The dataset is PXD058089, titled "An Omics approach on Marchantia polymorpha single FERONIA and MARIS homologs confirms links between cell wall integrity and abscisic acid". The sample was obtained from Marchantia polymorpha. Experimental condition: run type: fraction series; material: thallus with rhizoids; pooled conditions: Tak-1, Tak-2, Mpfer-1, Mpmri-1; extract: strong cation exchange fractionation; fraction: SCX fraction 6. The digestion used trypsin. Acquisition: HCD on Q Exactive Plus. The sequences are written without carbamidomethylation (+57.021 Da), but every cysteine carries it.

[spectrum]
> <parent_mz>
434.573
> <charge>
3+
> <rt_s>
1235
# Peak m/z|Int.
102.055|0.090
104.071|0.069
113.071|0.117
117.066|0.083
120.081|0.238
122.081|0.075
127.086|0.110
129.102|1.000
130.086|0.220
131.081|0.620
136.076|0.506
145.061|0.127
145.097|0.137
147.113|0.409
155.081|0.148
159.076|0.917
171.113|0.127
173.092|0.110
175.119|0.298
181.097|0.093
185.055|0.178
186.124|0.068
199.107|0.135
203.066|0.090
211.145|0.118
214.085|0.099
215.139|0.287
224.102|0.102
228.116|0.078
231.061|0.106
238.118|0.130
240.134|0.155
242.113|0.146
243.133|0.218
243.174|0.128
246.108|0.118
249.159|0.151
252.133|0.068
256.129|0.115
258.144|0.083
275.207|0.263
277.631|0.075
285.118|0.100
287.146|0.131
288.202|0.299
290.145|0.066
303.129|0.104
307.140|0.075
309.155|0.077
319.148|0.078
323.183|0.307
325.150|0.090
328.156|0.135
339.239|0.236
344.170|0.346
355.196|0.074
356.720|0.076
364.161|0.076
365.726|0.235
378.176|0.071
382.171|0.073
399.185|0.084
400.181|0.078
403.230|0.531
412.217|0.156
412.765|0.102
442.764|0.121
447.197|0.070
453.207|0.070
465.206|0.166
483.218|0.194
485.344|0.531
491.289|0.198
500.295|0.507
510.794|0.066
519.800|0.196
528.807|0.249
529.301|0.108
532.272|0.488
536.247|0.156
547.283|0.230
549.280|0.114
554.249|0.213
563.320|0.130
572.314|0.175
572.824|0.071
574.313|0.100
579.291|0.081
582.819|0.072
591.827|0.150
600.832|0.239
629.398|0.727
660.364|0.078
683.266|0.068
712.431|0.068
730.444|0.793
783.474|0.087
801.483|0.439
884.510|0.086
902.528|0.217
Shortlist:
1. TGSGPTATGSPLKK - 0.99
Mods: none
Formula: C55H96N16O20
Calculated monoisotopic mass: 1300.6987 Da
Backbone bonds with an ion: 11 of 13
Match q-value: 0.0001
Neutral mass: 1300.697 Da
Residues whose order the peaks leave open: G9-S10, P11-L12
Marked peaks: internal-GS-CO (117.066) | internal-GP-CO (127.086) | y1-H2O (129.102) | y1-NH3 (130.086) | a2 (131.081) | internal-GS (145.061) | internal-TA-CO (145.097) | y1 (147.113) | internal-GP (155.081) | b2 (159.076) | internal-PT-CO (171.113) | internal-TA (173.092) | internal-PT-H2O (181.097) | internal-PT (199.107) | internal-PL (211.145) | internal-SGP-H2O (224.102) | internal-GPT-H2O (238.118) | internal-SGP (242.113) | y4++ (243.174) | b3 (246.108) | internal-GPT (256.129) | y2 (275.207) | b4-H2O (285.118) | b4 (303.129) | internal-PLK (339.239) | internal-GSPL (355.196) | y7-H2O++ (356.720) | y7++ (365.726) | b5-H2O (382.171) | b5 (400.181) | y9-H2O++ (442.764) | b6-H2O (483.218) | y4 (485.344) | y10-H2O++ (491.289) | y10++ (500.295) | y11-H2O++ (519.800) | y11++ (528.807) | y12-H2O++ (563.320) | y13-H2O++ (591.827) | y13++ (600.832) | y6 (629.398) | y7-H2O (712.431) | y7 (730.444) | y8-H2O (783.474) | y8 (801.483) | y9 (902.528)